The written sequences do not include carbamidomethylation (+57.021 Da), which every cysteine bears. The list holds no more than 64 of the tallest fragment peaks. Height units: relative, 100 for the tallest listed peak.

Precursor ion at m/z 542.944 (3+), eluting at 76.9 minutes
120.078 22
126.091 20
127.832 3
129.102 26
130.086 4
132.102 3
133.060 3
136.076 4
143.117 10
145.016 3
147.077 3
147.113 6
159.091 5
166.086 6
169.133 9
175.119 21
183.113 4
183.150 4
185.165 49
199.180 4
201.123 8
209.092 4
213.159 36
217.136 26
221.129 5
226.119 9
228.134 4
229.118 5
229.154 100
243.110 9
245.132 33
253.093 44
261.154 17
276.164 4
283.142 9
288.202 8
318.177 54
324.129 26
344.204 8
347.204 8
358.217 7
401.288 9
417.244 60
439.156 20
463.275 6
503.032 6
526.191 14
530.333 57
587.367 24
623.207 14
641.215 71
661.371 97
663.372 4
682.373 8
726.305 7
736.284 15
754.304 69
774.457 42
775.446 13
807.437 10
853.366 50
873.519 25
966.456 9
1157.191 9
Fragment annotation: {"y1-H2O": 129.102, "y1-NH3": 130.086, "y1": 147.113, "int(IV-CO)": 185.165, "int(N(deam)I-CO)": 201.123, "int(IV)": 213.159, "int(IM-CO)": 217.136, "int(N(deam)I)": 229.118, "int(IM)": 245.132, "b2": 253.093, "y2": 261.154, "y3": 318.177, "b3": 324.129, "int(IML)": 358.217, "y4": 417.244, "b4": 439.156, "b5": 526.191, "y5": 530.333, "b6-H2O": 623.207, "b6": 641.215, "y6": 661.371, "a7": 726.305, "b7-H2O": 736.284, "b7": 754.304, "y7": 774.457, "b8": 853.366, "y8": 873.519, "b9": 966.456}
Proposed sequence: DHADSN(deam)IVIMLVGNK
Estimated confidence: secure
Modifications: deamidation on N6
Theoretical neutral mass: 1625.8083 Da
Explained intensity: 70%
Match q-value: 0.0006
Residues the ladder does not order: D1-H2

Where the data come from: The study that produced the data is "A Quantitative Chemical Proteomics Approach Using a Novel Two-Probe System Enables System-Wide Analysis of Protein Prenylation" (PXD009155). The study covers Homo sapiens and Mus musculus. Cells labelled with YnF/YnGG; lysates clicked to AzRB capture reagent, NeutrAvidin enrichment, on-bead reduction, alkylation and trypsin digestion, stage-tip cleanup; whole proteome by chloroform-methanol precipitation and in-solution digestion; LC-MS/MS on Q Exactive. Enzyme: trypsin. Instrument = Q Exactive.